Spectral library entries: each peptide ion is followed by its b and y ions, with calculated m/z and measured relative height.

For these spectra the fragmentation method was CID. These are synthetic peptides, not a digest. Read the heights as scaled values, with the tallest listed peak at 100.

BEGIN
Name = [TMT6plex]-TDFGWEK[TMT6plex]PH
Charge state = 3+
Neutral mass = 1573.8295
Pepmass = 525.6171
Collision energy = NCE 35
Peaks
'156.077','1' (y1)
'253.130','11' (y2)
'305.697','1' (y3^2)
'446.245','12' (b2)
'463.258','1' (y5^2)
'565.303','17' (y7^2)
'593.313','1' (b3)
'610.387','2' (y3)
'650.335','5' (b4)
'661.861','100' (b7^2)
'710.387','6' (b8^2)
'739.430','1' (y4)
'836.414','3' (b5)
'965.457','3' (b6)
END

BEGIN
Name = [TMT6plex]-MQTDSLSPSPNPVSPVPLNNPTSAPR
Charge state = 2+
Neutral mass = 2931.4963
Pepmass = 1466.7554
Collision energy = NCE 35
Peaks
'489.269','6' (b2)
'590.317','4' (b3)
'628.341','16' (y6)
'705.344','78' (b4)
'724.896','3' (y14^2)
'742.384','10' (y7)
'773.423','1' (y15^2)
'792.376','26' (b5)
'856.427','9' (y8)
'905.460','42' (b6)
'969.511','2' (y9)
'971.013','4' (y19^2)
'992.492','68' (b7)
'1066.564','100' (y10)
'1071.071','3' (y21^2)
'1089.545','5' (b8)
'1114.587','3' (y22^2)
'1165.632','5' (y11)
'1172.101','2' (y23^2)
'1176.577','33' (b9)
'1222.624','3' (y24^2)
'1262.685','63' (y12)
'1273.630','2' (b10)
'1286.654','2' (y25^2)
'1349.717','81' (y13)
'1387.672','51' (b11)
'1448.786','24' (y14)
'1484.725','3' (b12)
'1545.838','56' (y15)
'1583.794','36' (b13)
'1659.881','4' (y16)
'1670.826','21' (b14)
'1756.934','41' (y17)
'1767.878','4' (b15)
'1843.966','8' (y18)
'1866.947','32' (b16)
'1941.019','68' (y19)
'1964.000','1' (b17)
END

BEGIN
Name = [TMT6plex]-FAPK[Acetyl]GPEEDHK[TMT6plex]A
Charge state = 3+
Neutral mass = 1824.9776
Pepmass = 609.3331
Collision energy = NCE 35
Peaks
'292.690','45' (y3^2)
'350.203','20' (y4^2)
'358.221','5' (b4^2)
'377.239','25' (b1)
'386.731','11' (b5^2)
'414.724','16' (y5^2)
'435.258','4' (b6^2)
'447.313','85' (y2)
'448.276','89' (b2)
'479.246','4' (y6^2)
'499.779','2' (b7^2)
'527.772','73' (y7^2)
'545.328','5' (b3)
'556.283','60' (y8^2)
'564.300','15' (b8^2)
'584.372','69' (y3)
'641.335','5' (y9^2)
'689.862','93' (y10^2)
'699.399','47' (y4)
'715.434','100' (b4)
'725.380','27' (y11^2)
'772.456','96' (b5)
'828.441','38' (y5)
'957.484','9' (y6)
'998.551','18' (b7)
'1054.537','9' (y7)
'1111.558','15' (y8)
'1127.593','13' (b8)
'1242.620','29' (b9)
END

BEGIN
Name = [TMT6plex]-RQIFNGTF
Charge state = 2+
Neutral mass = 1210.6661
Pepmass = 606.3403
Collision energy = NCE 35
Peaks
'267.134','8' (y2)
'324.155','1' (y3)
'386.271','11' (b1)
'387.745','13' (b4^2)
'438.198','4' (y4)
'444.766','62' (b5^2)
'473.277','49' (b6^2)
'514.330','35' (b2)
'523.801','100' (b7^2)
'585.267','26' (y5)
'627.414','14' (b3)
'698.351','2' (y6)
'774.482','21' (b4)
'826.409','1' (y7)
'888.525','12' (b5)
'945.547','12' (b6)
'1046.594','6' (b7)
END

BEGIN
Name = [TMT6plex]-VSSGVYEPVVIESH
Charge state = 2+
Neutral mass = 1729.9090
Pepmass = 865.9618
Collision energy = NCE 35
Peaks
'243.109','2' (y2)
'329.239','4' (b1)
'372.151','12' (y3)
'416.271','3' (b2)
'485.235','18' (y4)
'503.303','3' (b3)
'560.324','8' (b4)
'584.304','13' (y5)
'659.393','24' (b5)
'683.372','1' (y6)
'780.425','32' (y7)
'822.456','20' (b6)
'909.468','4' (y8)
'951.498','100' (b7)
'1048.551','3' (b8)
'1072.531','6' (y9)
'1147.620','35' (b9)
'1228.621','3' (y11)
'1246.688','44' (b10)
'1315.653','2' (y12)
'1359.772','31' (b11)
'1402.685','6' (y13)
'1488.815','33' (b12)
'1575.847','28' (b13)
END